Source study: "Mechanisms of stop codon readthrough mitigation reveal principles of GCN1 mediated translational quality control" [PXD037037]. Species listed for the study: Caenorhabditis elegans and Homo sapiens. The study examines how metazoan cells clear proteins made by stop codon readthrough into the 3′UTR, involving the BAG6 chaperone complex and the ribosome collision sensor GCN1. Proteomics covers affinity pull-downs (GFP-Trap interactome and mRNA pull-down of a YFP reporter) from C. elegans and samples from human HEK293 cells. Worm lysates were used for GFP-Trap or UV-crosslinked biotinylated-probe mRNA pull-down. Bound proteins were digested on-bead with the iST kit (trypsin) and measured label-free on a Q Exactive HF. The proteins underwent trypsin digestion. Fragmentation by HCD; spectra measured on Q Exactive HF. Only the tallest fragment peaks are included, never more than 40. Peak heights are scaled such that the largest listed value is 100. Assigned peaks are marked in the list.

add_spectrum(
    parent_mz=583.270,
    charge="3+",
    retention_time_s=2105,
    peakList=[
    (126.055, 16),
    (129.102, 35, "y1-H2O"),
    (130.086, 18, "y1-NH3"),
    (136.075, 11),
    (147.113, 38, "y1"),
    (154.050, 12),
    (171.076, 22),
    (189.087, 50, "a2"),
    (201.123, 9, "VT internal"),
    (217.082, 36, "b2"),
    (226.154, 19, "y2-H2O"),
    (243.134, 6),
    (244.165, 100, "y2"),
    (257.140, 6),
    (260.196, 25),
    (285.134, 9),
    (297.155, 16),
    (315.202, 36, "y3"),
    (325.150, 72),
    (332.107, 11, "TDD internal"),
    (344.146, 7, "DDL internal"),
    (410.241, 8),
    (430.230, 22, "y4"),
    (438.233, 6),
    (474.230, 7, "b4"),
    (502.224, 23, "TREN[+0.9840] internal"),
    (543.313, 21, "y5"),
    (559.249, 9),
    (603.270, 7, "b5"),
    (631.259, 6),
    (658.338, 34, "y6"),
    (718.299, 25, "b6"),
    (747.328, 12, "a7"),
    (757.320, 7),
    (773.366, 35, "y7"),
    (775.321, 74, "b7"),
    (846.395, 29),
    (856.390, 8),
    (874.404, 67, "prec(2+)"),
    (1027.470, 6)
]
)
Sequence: SETREN[+0.9840]GVTDDLDAPK, probability 98%
PTMs: deamidation on N6
Intensity explained: 71%
Cleavages seen: 12 of 15
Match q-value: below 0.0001
Protein: ATP-dependent RNA helicase DDX50 (DDX50, Q9BQ39)
Protein positions: 45-60
Species: Homo sapiens
Observed mass: 1746.788 Da
Residues the ladder does not order: S1-E2, T3-R4, V8-T9